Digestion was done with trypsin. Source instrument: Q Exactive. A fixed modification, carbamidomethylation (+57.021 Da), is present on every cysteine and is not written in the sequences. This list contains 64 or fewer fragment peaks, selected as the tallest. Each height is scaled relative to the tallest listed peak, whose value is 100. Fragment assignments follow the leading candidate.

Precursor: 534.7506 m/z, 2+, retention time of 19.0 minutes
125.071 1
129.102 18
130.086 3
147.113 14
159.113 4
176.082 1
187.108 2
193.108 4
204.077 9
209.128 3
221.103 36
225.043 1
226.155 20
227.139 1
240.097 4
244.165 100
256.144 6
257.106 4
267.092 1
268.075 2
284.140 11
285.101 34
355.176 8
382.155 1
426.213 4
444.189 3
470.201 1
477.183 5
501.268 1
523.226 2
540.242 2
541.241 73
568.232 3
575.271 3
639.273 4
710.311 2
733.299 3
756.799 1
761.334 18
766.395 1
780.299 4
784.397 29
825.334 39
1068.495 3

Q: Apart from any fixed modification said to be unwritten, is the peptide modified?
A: Yes, the following: oxidation on M1.

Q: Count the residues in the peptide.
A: It has 9 residues.

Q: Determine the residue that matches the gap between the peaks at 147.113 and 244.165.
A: The residue matching the gap of 97.052 is proline (P), residue mass 97.053.

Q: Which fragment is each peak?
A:
129.10: y(1)-H2O
130.09: y(1)-NH3
147.11: y(1)
221.10: b(2)-CH4SO
226.16: y(2)-H2O
227.14: y(2)-NH3
244.17: y(2)
256.14: internal-PW-CO
257.11: a(2)
267.09: b(2)-H2O
284.14: internal-PW
285.10: b(2)
355.18: internal-PWA
382.16: b(3)
426.21: internal-PWAA
444.19: internal-WAAD
501.27: y(5)
540.24: a(4)
541.24: internal-PWAAD
568.23: b(4)
575.27: b(5)-CH4SO
639.27: b(5)
710.31: b(6)
761.33: b(7)-CH4SO
766.40: y(7)-H2O
784.40: y(7)
825.33: b(7)
1068.50: precursor

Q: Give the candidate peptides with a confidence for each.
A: M[+15.9949]HPWAADPK, probability 0.98

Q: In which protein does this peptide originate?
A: Armadillo-domain containing rhoptry protein (PF3D7_0414900, C0H4A5), residues 71 to 79.